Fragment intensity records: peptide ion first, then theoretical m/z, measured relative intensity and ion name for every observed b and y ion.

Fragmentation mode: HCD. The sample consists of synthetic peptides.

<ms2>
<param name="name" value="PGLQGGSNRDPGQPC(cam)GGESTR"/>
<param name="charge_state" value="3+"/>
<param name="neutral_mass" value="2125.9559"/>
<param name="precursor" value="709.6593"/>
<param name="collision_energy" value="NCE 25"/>
<MZ>155.081 268.166 363.199 396.224 432.187 491.739 492.241 568.776 573.254 606.284 632.805 765.839 837.866 863.368 866.377 930.406 982.470 986.948 1015.459 1145.500 1264.603</MZ>
<y>262 238 93 335 664 451 193 126 238 85 912 71 284 826 999 668 134 116 236 195 232</y>
<ion>"b2" "b3" "y3" "b4" "y8^2+" "b10^2+" "y4" "b12^2+" "y11^2+" "y6" "b13^2+" "y14^2+" "y16^2+" "y8" "y17^2+" "y18^2+" "b10" "y19^2+" "y20^2+" "y11" "b13"</ion>
</ms2>

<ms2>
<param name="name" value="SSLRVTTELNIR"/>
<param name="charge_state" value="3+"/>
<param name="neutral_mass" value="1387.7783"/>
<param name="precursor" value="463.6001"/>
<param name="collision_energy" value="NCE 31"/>
<MZ>175.071 175.119 222.632 258.169 288.155 288.203 322.690 402.246 444.257 515.330 543.325 551.322 607.864 644.373 651.380 745.420 846.468 874.463 945.536</MZ>
<y>137 235 41 96 8 153 48 697 203 999 159 127 839 721 460 453 162 343 49</y>
<ion>"b2" "y1" "b4^2+" "y4^2+" "b3" "y2" "y5^2+" "y3" "b4" "y4" "b5" "y9^2+" "y10^2+" "y5" "y11^2+" "y6" "y7" "b8" "y8"</ion>
</ms2>

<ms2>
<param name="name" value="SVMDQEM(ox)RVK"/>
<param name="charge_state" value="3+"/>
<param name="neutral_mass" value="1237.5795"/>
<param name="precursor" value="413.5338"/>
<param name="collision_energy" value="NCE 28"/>
<MZ>147.113 187.108 246.181 275.163 318.148 339.684 402.282 403.713 461.227 526.747 549.318 576.281 678.360 806.419 921.446</MZ>
<y>169 155 16 11 13 7 31 147 216 999 65 125 72 56 60</y>
<ion>"y1" "b2" "y2" "y4^2+" "b3" "y5^2+" "y3" "y6^2+" "y7^2+" "y8^2+" "y4" "y9^2+" "y5" "y6" "y7"</ion>
</ms2>

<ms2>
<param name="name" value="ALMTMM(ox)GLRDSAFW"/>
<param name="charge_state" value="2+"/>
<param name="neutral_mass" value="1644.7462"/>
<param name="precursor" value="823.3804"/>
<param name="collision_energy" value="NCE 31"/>
<MZ>185.128 205.097 316.169 352.166 417.217 423.203 548.257 568.767 612.283 615.276 647.801 781.363 894.447 951.468 1098.504 1136.526 1223.558 1229.544 1294.595 1330.592 1441.664 1461.632</MZ>
<y>551 999 120 779 153 14 20 48 71 24 27 293 78 428 310 44 76 250 496 227 210 84</y>
<ion>"b2" "y1" "b3" "y2" "b4" "y3" "b5" "b10^2+" "b11^2+" "y10^2+" "b12^2+" "y6" "y7" "y8" "y9" "b10" "b11" "y10" "b12" "y11" "b13" "y12"</ion>
</ms2>